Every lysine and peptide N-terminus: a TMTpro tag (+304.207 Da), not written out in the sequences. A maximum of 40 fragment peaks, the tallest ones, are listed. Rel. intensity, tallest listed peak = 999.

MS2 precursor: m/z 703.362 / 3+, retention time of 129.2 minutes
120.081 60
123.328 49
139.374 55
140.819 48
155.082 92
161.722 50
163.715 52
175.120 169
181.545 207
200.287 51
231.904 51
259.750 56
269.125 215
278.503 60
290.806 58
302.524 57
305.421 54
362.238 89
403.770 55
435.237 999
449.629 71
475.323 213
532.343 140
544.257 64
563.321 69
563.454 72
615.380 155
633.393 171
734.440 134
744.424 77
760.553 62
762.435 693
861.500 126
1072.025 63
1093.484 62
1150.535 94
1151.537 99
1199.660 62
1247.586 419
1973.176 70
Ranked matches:
1) GLGTEVPGNFQGPDPYR (99%)
PTMs: only the fixed ones; Calculated monoisotopic mass: 2107.0659 Da; Share of listed intensity explained: 74%; Bond coverage: 9 of 16; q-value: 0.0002; Neutral mass: 2107.064 Da; Order taken from the database: G8-D14, P15-Y16
Assigned peaks: 435.237 [y3], 762.435 [b5], 1247.586 [y11], 269.125 [int(PGN)], 475.323 [b2], 633.393 [b4], 175.120 [y1], 615.380 [b4-H2O], 532.343 [b3], 734.440 [a5], 861.500 [b6], 1151.537 [y10 isotope], 1150.535 [y10], 155.082 [int(PG)], 362.238 [b1], 744.424 [b5-H2O], 544.257 [int(PGNFQ)], 120.081 [imm(F)]

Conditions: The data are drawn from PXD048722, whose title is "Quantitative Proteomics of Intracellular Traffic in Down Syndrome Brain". Source species: Mus musculus. Peptides were generated by digestion with trypsin. Measured on Orbitrap Fusion.